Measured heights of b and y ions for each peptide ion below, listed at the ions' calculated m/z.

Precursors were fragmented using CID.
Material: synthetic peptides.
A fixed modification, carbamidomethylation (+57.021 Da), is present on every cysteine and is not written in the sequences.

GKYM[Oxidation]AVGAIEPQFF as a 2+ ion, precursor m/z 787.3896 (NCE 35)
313.155 6 y2
349.187 1 b3
441.213 2 y3
454.239 1 b9++
496.222 3 b4
538.266 78 y4
567.260 7 b5
567.287 7 b11++
631.316 7 b12++
666.328 42 b6
667.309 33 y5
704.850 43 b13++
723.349 5 b7
758.879 1 y13++
780.393 1 y6
794.387 3 b8
851.430 5 y7
907.471 52 b9
908.451 56 y8
1007.520 7 y9
1036.513 100 b10
1078.557 4 y10
1133.566 1 b11
1225.592 1 y11
1261.625 14 b12
1388.656 2 y12
1408.693 1 b13

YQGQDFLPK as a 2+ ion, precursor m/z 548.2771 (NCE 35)
244.166 13 y2
292.129 26 b2
310.176 1 y5++
349.151 3 b3
357.250 4 y3
374.205 1 y6++
466.745 7 y8++
477.209 3 b4
504.318 10 y4
592.236 4 b5
619.345 6 y5
739.305 3 b6
747.404 4 y6
804.425 100 y7
852.389 12 b7
932.484 2 y8
949.441 2 b8

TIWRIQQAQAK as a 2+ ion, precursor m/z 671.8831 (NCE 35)
215.139 8 b2
218.150 16 y2
273.156 1 y5++
337.185 1 y6++
346.208 10 y3
393.727 1 y7++
401.218 2 b3
417.246 30 y4
463.764 11 b7++
471.778 7 y8++
499.283 11 b8++
545.304 26 y5
557.319 50 b4
563.312 15 b9++
564.817 80 y9++
598.830 35 b10++
621.359 8 y10++
786.447 23 y7
798.462 67 b6
926.521 50 b7
942.548 3 y8
997.558 78 b8
1125.616 100 b9
1128.627 26 y9
1196.653 87 b10

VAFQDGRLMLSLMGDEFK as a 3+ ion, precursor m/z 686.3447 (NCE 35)
212.116 1 y3++
294.181 7 y2
298.140 1 y5++
318.181 4 b3
363.660 3 y6++
387.698 2 b7++
420.202 3 y7++
423.224 3 y3
444.240 9 b8++
446.240 4 b4
463.718 4 y8++
509.761 22 b9++
520.260 10 y9++
538.251 15 y4
561.267 5 b5
566.303 37 b10++
585.780 4 y10++
595.272 100 y5
609.819 33 b11++
618.288 7 b6
642.322 8 y11++
666.361 41 b12++
720.373 5 y12++
726.313 91 y6
731.881 45 b13++
748.884 17 y13++
760.392 12 b14++
774.389 4 b7
806.397 14 y14++
817.905 7 b15++
839.397 24 y7
870.426 20 y15++
882.426 12 b16++
887.473 10 b8
926.429 35 y8
955.961 12 b17++
979.479 10 y17++
1018.514 12 b9
1039.513 17 y9
1131.598 5 b10
1170.553 2 y10
1218.630 2 b11
1283.637 1 y11
1331.714 2 b12
1439.739 1 y12
1462.755 1 b13